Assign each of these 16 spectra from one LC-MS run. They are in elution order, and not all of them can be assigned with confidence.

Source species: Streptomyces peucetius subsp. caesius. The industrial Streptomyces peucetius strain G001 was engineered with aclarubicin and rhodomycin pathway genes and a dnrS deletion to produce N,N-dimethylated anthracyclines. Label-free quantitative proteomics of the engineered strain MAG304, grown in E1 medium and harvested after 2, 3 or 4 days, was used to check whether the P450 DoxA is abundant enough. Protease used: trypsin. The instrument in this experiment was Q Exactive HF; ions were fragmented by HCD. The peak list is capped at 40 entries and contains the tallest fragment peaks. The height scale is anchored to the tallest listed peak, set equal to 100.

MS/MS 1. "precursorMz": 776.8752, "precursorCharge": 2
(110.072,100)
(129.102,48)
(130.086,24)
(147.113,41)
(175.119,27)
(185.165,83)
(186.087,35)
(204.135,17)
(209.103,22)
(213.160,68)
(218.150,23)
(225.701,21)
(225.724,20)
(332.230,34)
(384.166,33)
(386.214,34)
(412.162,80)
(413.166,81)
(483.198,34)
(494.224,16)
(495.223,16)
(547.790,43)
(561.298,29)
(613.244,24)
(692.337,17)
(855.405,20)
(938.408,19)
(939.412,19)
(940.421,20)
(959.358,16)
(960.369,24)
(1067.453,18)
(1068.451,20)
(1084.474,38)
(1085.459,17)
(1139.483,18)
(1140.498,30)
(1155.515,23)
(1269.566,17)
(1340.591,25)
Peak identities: 147.113 y1 +K, 332.230 y2 +K[Carbamidomethyl], 561.298 y5 +GGD, 692.337 y6 +M, 855.405 y7 +Y, 1084.474 y10 +GGD, 1155.515 y11 +A, 1269.566 y12 +N, 1340.591 y13 +A, 213.160 b2 +IV, 129.102 y1-H2O, 130.086 y1-NH3, 1067.453 y10-NH3, 185.165 a2, 186.087 internal AGG, 1068.451 y10-NH3 M+1
Putative peptide: IVANAGGDYMGGDK[Carbamidomethyl]K - 0.75; anything else - 0.25

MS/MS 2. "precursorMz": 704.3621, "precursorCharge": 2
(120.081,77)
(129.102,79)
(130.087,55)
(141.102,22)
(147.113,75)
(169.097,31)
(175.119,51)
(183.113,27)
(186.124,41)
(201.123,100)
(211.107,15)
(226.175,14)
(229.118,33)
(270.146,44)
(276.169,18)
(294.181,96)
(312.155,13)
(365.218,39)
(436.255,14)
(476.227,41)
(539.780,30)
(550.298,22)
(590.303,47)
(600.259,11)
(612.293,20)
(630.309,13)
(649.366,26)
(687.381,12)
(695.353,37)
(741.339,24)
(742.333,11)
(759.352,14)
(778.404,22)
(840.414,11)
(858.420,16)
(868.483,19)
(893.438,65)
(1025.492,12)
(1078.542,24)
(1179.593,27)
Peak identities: 147.113 y1 +K, 294.181 y2 +F, 365.218 y3 +A, 436.255 y4 +A, 550.298 y5 +N, 649.366 y6 +V, 778.404 y7 +E, 893.438 y8 +D, 539.780 y9^2 +K[Carbamidomethyl], 1179.593 y10 +T, 590.303 y10^2, 229.118 b2 +EV, 630.309 b5 +TK[Carbamidomethyl]D, 759.352 b6 +E, 858.420 b7 +V, 129.102 y1-H2O, 130.087 y1-NH3, 276.169 y2-H2O, 211.107 b2-H2O, 312.155 b3-H2O, 612.293 b5-H2O, 741.339 b6-H2O, 840.414 b7-H2O, 1025.492 b9-H2O, 201.123 a2, 695.353 prec-H2O^2, 120.081 F immonium
Putative peptide: EVTK[Carbamidomethyl]DEVNAAFK - 0.75; anything else - 0.25

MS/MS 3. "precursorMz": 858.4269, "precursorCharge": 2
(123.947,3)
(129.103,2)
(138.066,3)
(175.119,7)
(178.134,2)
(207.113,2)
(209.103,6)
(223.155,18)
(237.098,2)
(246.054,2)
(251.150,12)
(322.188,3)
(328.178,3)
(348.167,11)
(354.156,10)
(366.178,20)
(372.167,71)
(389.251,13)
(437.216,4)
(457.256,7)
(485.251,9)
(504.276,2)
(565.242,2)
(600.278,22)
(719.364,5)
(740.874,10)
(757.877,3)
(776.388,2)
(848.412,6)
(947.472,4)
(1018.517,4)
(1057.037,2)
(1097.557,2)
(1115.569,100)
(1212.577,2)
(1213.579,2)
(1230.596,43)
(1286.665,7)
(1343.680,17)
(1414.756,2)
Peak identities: 175.119 y1 +R, 389.251 y3 +LT, 504.276 y4 +D, 719.364 y6 +QS, 848.412 y7 +E, 947.472 y8 +V, 1018.517 y9 +A, 1115.569 y10 +P, 1230.596 y11 +D, 1343.680 y12 +I, 740.874 y13^2 +H, 776.388 y14^2 +A, 372.167 b3 +YAH, 485.251 b4 +I, 600.278 b5 +D, 1097.557 y10-H2O, 1212.577 y11-H2O, 1213.579 y11-NH3, 354.156 b3-H2O, 207.113 a2, 457.256 a4, 209.103 internal AH, 223.155 internal HI-CO, 251.150 internal HI, 322.188 internal AHI, 366.178 internal HID, 437.216 internal AHID
Putative peptide: YAHIDPAVEQSDLTR at M+1 - 0.99
Matched intensity: 90%

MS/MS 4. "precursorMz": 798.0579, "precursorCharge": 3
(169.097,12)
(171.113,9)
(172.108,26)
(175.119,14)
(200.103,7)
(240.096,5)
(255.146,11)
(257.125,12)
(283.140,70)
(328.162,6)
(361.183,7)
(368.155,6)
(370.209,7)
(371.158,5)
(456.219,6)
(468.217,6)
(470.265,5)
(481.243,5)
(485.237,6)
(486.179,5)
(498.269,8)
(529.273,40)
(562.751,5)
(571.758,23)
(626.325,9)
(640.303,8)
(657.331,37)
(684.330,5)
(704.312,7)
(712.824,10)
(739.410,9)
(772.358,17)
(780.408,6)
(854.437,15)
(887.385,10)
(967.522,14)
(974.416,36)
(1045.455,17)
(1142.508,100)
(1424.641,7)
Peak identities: 175.119 y1 +R, 361.183 y3 +GE, 529.273 y5 +PA, 657.331 y6 +Q, 772.358 y7 +D, 887.385 y8 +D, 974.416 y9 +S, 1045.455 y10 +A, 1142.508 y11 +P, 571.758 y11^2, 1424.641 y14 +PGQ, 712.824 y14^2, 171.113 b2 +AV, 370.209 b4 +AQ, 498.269 b5 +Q, 626.325 b6 +Q, 739.410 b7 +I, 854.437 b8 +D, 967.522 b9 +I, 640.303 y6-NH3, 562.751 y11-H2O^2, 704.312 y14-NH3^2, 481.243 b5-NH3, 169.097 internal PA, 172.108 internal AQ-CO, 200.103 internal AQ, 257.125 internal QQ, 283.140 internal PGQ, 328.162 internal AQQ, 371.158 internal PASD, 456.219 internal AQQQ, 470.265 internal QIDI, 485.237 internal QQID
Putative peptide: AVAQQQIDIPGQPASDDQPAGER at M+1 - 0.99
Matched intensity: 93%

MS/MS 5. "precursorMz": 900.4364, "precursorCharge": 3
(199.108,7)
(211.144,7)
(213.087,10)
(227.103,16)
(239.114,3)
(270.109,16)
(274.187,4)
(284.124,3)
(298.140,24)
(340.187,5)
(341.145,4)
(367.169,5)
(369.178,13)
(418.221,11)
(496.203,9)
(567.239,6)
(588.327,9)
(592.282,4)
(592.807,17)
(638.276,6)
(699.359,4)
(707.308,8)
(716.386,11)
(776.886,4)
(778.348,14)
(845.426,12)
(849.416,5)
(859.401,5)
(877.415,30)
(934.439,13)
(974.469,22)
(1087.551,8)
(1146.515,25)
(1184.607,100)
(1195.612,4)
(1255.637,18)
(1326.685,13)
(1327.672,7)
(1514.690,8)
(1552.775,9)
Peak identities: 418.221 y3 +GWR, 588.327 y5 +GL, 716.386 y6 +Q, 845.426 y7 +E, 974.469 y8 +E, 1087.551 y9 +I, 1184.607 y10 +P, 592.807 y10^2, 1255.637 y11 +A, 1326.685 y12 +A, 1552.775 y14 +PE, 776.886 y14^2, 239.114 b2 +TH, 367.169 b4 +GA, 592.282 b7 +GPA, 707.308 b8 +D, 778.348 b9 +A, 877.415 b10 +V, 934.439 b11 +G, 1146.515 b13 +PD, 1514.690 b17, 699.359 y6-NH3, 859.401 b10-H2O, 849.416 a10, 199.108 internal PE-CO, 211.144 internal PI, 213.087 internal PD, 227.103 internal PE, 270.109 internal GPD, 284.124 internal PAD, 298.140 internal PEA, 340.187 internal PIE, 341.145 internal GPAD, 369.178 internal VGPD
Putative peptide: THGAGPADAVGPDPEAAPIEEQGLGWR at M+1 - 0.99
Matched intensity: 93%

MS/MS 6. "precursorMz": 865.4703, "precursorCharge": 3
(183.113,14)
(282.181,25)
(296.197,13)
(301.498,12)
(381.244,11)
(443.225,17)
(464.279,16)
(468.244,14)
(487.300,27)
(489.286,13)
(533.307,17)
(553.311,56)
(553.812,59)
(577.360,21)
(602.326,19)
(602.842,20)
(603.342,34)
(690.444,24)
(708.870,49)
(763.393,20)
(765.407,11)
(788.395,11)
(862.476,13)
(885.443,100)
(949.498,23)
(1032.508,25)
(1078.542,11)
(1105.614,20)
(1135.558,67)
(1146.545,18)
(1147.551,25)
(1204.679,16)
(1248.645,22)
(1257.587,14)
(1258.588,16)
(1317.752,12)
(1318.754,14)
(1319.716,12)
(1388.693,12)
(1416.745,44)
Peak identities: 487.300 y4, 602.326 y5 +D, 788.395 y7 +AD, 885.443 y8 +P, 443.225 y8^2, 1032.508 y9 +F, 1146.545 y10 +N, 464.279 b4, 577.360 b5 +L, 690.444 b6 +I, 381.244 b7^2 +A, 1105.614 b10 +TNE, 553.311 b10^2, 1204.679 b11 +V, 602.842 b11^2, 1317.752 b12 +L, 1257.587 y11-NH3, 553.812 b10^2 M+1, 603.342 b11^2 M+1, 1147.551 y10 M+1, 1258.588 y11-NH3 M+1, 1318.754 b12 M+1
Putative peptide: RVAHLIATNEVLQNFPADDLQAR at M+3 - 0.95
Matched intensity: 60%

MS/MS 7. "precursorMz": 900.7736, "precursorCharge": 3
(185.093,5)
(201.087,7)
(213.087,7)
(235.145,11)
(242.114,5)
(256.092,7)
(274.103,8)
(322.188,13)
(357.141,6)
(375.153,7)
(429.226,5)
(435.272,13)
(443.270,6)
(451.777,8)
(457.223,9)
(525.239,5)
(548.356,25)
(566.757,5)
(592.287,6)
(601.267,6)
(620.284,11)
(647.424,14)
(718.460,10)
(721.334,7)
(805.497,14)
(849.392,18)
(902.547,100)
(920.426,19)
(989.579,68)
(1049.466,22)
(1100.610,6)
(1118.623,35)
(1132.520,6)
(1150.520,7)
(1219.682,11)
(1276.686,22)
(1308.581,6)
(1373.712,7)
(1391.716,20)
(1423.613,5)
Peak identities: 322.188 y2 +FR, 435.272 y3 +L, 548.356 y4 +L, 647.424 y5 +V, 718.460 y6 +A, 805.497 y7 +S, 902.547 y8 +P, 451.777 y8^2, 989.579 y9 +S, 1118.623 y10 +E, 1219.682 y11 +T, 1276.686 y12 +G, 1391.716 y13 +D, 457.223 b4, 620.284 b5 +Y, 721.334 b6 +T, 849.392 b8 +GA, 920.426 b9 +A, 1049.466 b10 +E, 525.239 b10^2, 1150.520 b11 +T, 1308.581 b13 +SA, 1423.613 b14 +D, 1100.610 y10-H2O, 1373.712 y13-H2O, 1132.520 b11-H2O, 566.757 b11-H2O^2, 235.145 a2, 429.226 a4, 592.287 a5, 185.093 internal SP, 201.087 internal AE, 256.092 internal SAD-H2O, 274.103 internal SAD, 375.153 internal TSAD
Putative peptide: YVGHYTGAAETSADGTESPSAVLLFR at M+1 - 0.99
Matched intensity: 95%

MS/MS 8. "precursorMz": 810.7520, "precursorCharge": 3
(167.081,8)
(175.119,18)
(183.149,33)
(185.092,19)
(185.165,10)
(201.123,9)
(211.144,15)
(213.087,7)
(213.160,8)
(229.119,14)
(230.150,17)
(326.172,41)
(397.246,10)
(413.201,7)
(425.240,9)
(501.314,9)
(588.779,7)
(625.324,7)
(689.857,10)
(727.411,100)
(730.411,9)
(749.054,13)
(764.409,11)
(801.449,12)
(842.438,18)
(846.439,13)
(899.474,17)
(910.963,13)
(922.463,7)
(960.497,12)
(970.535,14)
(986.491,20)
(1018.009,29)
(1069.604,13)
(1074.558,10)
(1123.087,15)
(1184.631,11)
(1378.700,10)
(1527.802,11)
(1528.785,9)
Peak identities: 175.119 y1 +R, 730.411 y6, 801.449 y7 +A, 1527.802 y14, 764.409 y14^2, 986.491 y18^2, 229.119 b2 +VE, 201.123 a2
Putative peptide: VETKPDMTPVSEADKAAEELIR at M+1 - 0.90
Matched intensity: 17%

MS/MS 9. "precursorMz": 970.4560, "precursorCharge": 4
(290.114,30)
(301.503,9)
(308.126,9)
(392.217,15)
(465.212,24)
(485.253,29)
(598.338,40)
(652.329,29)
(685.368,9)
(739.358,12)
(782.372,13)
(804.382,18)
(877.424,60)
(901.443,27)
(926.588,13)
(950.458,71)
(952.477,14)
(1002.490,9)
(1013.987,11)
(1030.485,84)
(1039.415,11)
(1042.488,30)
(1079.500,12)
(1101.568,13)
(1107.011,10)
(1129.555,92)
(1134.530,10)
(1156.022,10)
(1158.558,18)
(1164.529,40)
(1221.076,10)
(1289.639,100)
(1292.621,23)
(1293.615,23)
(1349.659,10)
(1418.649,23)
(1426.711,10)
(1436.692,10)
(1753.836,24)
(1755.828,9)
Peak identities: 392.217 y4, 652.329 y6 +PY, 739.358 y7 +S, 950.458 y9 +PN, 1079.500 y10 +E, 1289.639 y12 +PL, 1426.711 y13 +H, 1753.836 y16 +PET, 877.424 y16^2, 1013.987 y18^2 +SW, 1042.488 y19^2 +G, 1107.011 y20^2 +E, 1164.529 y21^2 +D, 1221.076 y22^2 +I, 485.253 b4, 598.338 b5 +I, 685.368 b6 +S, 901.443 b8 +TD, 1030.485 b9 +E, 1129.555 b10 +V, 1292.621 b11 +Y, 1349.659 b12 +G, 1436.692 b13 +S, 1156.022 y21-NH3^2, 1418.649 b13-H2O, 1002.490 a9, 290.114 internal YGS-H2O, 308.126 internal YGS, 465.212 internal PETH, 1293.615 b11 M+1
Putative peptide: TFVHISTDEVYGSIDEGSWPETHPLEPNSPYSSAK at M+2 - 0.99
Matched intensity: 87%

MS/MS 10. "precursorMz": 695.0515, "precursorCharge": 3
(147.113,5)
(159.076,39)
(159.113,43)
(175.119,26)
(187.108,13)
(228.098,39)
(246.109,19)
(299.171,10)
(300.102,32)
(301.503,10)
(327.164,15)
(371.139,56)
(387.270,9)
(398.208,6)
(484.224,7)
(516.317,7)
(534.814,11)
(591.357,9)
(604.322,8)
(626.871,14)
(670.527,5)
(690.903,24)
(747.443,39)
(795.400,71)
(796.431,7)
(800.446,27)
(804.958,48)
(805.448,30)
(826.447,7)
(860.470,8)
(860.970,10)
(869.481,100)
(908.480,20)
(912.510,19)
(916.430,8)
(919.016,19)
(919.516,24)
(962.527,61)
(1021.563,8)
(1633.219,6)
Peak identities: 175.119 y1 +R, 387.270 y3 +IV, 516.317 y4 +E, 912.510 y8, 534.814 y9^2 +R, 591.357 y10^2 +L, 626.871 y11^2 +A, 690.903 y12^2 +Q, 747.443 y13^2 +L, 804.958 y14^2 +D, 869.481 y15^2 +E, 919.016 y16^2 +V, 962.527 y17^2 +S, 159.076 b2 +SA, 246.109 b3 +S, 860.470 y15-H2O^2, 860.970 y15-NH3^2, 228.098 b3-H2O, 327.164 b4-H2O, 159.113 internal SV-CO, 187.108 internal SV, 919.516 y16^2 M+1
Putative peptide: SASVEDLQALRPVAEEIVR at M+1 - 0.90
Matched intensity: 65%

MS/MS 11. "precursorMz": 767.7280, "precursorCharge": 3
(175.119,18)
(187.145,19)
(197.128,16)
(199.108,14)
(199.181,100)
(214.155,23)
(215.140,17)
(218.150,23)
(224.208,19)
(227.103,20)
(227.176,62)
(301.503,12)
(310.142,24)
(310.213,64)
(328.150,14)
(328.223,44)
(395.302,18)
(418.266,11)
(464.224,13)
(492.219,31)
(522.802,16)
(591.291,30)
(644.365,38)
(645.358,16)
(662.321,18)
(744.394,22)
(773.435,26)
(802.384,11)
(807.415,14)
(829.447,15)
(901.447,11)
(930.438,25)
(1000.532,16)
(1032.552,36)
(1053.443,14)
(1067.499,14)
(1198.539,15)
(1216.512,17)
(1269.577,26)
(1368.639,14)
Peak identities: 218.150 y2 +AK, 418.266 y4 +TV, 644.365 y6 +PE, 807.415 y7 +Y, 1067.499 y9 +ME, 1198.539 y10 +M, 1269.577 y11 +A, 1368.639 y12 +V, 930.438 y17^2, 227.176 b2 +LL, 328.223 b3 +T, 310.213 b3-H2O, 199.181 a2, 187.145 internal LT-CO, 197.128 internal LT-H2O, 199.108 internal PE-CO, 215.140 internal LT, 227.103 internal PE, 328.150 internal PET, 492.219 internal PEAGH, 591.291 internal PEAGHV
Putative peptide: LLTLPEAGHVAMMEYPETVAK at M+1 - 0.99
Matched intensity: 64%

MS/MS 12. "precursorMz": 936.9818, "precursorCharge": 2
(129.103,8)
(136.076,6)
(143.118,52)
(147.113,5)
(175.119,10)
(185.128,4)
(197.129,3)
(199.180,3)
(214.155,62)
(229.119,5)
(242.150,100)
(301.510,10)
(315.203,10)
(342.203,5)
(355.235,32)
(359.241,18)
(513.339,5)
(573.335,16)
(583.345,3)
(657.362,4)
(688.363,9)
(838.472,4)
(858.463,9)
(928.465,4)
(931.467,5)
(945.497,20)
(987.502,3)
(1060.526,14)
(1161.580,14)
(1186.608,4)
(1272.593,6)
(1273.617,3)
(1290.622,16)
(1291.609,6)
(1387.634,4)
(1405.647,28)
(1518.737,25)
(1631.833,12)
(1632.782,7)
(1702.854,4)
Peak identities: 175.119 y1 +R, 359.241 y3 +AL, 573.335 y5 +VD, 688.363 y6 +D, 858.463 y8 +GL, 945.497 y9 +S, 1060.526 y10 +D, 1161.580 y11 +T, 1290.622 y12 +E, 1405.647 y13 +D, 1518.737 y14 +L, 1631.833 y15 +I, 1702.854 y16 +A, 242.150 b2 +[Carbamidomethyl]-LA, 355.235 b3 +I, 583.345 b5 +LD, 928.465 b8 +ETD, 1272.593 y12-H2O, 1387.634 y13-H2O, 143.118 a1, 214.155 a2, 185.128 internal AI, 229.119 internal LD, 342.203 internal ILD
Putative peptide: [Carbamidomethyl]-LAILDETDSGLDVDALR - 0.60; [Carbamidomethyl]-IAILDETDSGLDVDALR - 0.25; anything else - 0.15
Leucine and isoleucine cannot be told apart here.

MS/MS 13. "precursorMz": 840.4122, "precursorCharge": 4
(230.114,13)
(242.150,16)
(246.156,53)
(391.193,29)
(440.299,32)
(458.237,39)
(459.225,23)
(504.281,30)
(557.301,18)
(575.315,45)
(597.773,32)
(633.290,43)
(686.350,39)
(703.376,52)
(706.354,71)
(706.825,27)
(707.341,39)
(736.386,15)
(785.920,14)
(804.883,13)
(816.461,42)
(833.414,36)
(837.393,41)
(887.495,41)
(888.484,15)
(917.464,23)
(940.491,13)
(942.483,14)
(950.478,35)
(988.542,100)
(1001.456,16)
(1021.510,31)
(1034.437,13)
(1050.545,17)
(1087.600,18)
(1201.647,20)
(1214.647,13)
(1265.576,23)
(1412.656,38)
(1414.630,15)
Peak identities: 391.193 y3 +TDR, 504.281 y4 +L, 575.315 y5 +A, 703.376 y6 +Q, 816.461 y7 +L, 887.495 y8 +A, 988.542 y9 +T, 1087.600 y10 +V, 1201.647 y11 +N, 597.773 b11^2, 1265.576 b12 +A, 633.290 b12^2, 1412.656 b13 +F, 706.825 b13^2, 804.883 b15^2 +PV, 557.301 y5-H2O, 686.350 y6-NH3, 230.114 internal TGA, 242.150 internal LQ, 459.225 internal PVFN[Deamidated]
Putative peptide: VMHSHFGPTAEAFPVFN[Deamidated]GTGANVTALQALTDR at M+1 - 0.85; anything else - 0.15
Matched intensity: 55%

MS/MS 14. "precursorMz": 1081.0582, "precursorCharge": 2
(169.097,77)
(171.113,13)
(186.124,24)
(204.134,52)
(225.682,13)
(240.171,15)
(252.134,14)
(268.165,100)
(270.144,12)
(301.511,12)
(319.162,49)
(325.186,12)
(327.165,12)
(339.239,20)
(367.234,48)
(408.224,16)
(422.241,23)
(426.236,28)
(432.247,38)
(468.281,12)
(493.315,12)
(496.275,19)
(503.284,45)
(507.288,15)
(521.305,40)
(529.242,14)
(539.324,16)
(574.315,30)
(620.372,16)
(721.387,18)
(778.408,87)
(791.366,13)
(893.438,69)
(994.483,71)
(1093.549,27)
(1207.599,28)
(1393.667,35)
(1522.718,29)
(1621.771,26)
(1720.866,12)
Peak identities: 204.134 y2 +GK, 319.162 y3 +D, 432.247 y4 +L, 503.284 y5 +A, 574.315 y6 +A, 721.387 y7 +F, 778.408 y8 +G, 893.438 y9 +N[Deamidated], 994.483 y10 +T, 1093.549 y11 +V, 1207.599 y12 +N, 1393.667 y13 +W, 1522.718 y14 +E, 1621.771 y15 +V, 1720.866 y16 +V, 171.113 b2 +IG, 539.324 b6, 186.124 y2-H2O, 422.241 b5-H2O, 521.305 b6-H2O, 620.372 b7-H2O, 169.097 internal PA, 252.134 internal TPA-H2O, 268.165 internal PAV, 270.144 internal TPA, 327.165 internal GTPA, 367.234 internal PAVV, 496.275 internal PAVVE, 529.242 internal VEWN
Putative peptide: IGTPAVVEWNVTN[Deamidated]GFAALDGK at M+1 - 0.90
Matched intensity: 86%

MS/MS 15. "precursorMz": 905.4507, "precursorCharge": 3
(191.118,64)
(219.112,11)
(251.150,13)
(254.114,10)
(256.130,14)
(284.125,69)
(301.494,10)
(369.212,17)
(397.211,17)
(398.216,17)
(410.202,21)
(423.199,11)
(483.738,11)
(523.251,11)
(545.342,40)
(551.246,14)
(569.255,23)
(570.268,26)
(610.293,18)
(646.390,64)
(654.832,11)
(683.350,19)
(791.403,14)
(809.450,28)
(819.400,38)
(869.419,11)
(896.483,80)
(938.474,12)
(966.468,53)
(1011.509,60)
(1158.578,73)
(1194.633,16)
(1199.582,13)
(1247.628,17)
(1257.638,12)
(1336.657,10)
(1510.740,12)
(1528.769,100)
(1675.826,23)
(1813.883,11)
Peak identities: 545.342 y5, 646.390 y6 +T, 809.450 y7 +Y, 896.483 y8 +S, 1011.509 y9 +D, 1158.578 y10 +F, 1257.638 y11 +V, 1528.769 y14 +PSS, 1675.826 y15 +F, 1247.628 y23^2, 219.112 b2 +AF, 1510.740 y14-H2O, 191.118 a2, 251.150 internal LH, 284.125 internal PGE, 397.211 internal PGEI, 398.216 internal LHF, 423.199 internal GDLH, 569.255 internal PGEIGD
Putative peptide: AFPGEIGDLHFPSSVFDSYTGSLLR at M+2 - 0.90
Matched intensity: 67%

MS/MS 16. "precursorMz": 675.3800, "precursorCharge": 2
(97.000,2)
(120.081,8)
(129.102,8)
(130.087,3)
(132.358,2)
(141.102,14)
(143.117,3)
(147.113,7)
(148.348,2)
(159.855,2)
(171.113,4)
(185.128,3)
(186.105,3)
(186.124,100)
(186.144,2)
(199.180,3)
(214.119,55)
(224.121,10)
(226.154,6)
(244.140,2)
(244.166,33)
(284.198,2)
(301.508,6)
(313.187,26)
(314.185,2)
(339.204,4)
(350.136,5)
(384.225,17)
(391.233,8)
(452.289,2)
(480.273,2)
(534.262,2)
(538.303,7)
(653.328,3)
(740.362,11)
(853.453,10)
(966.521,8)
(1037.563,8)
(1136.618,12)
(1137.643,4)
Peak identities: 147.113 y1 +K, 244.166 y2 +P, 391.233 y3 +F, 538.303 y4 +F, 653.328 y5 +D, 740.362 y6 +S, 853.453 y7 +L, 966.521 y8 +L, 1037.563 y9 +A, 1136.618 y10 +V, 214.119 b2 +[Carbamidomethyl]-GV, 313.187 b3 +V, 384.225 b4 +A, 129.102 y1-H2O, 130.087 y1-NH3, 226.154 y2-H2O, 186.124 a2, 143.117 internal VA-CO, 171.113 internal VA, 185.128 internal AL, 284.198 internal VAL, 350.136 internal SDF, 120.081 F immonium
Putative peptide: [Carbamidomethyl]-GVVALLSDFFPK - 0.75; anything else - 0.25